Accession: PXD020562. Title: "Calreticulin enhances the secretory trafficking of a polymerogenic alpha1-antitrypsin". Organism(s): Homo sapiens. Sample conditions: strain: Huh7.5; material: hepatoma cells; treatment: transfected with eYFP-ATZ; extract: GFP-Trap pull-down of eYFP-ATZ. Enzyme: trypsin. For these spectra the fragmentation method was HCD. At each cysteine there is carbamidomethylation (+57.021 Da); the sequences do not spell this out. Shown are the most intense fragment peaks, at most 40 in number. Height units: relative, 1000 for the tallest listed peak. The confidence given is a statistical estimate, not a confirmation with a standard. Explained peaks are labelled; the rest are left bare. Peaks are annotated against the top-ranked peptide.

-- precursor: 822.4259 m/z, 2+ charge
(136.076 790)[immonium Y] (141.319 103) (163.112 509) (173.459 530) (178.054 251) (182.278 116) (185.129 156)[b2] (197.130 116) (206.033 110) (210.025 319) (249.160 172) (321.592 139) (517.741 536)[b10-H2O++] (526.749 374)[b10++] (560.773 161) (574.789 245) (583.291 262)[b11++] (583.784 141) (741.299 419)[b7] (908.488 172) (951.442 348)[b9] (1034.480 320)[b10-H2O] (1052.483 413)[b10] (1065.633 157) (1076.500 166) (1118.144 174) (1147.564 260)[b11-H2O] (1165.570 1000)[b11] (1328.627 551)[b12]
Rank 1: ALGSDHCPITLYLAL 0.90
Modified residues: only the fixed ones
Error: -1.0 ppm
Share of listed intensity explained: 60%
Bonds covered: 6 of 14
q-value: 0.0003
Protein: DNA repair nuclease/redox regulator APEX1 (APEX1, P27695)
Residues: 304-318
Organism: Homo sapiens
Neutral mass: 1642.837 Da
Order taken from the database: A1-L2, G3-C7, P8-I9, L13-L15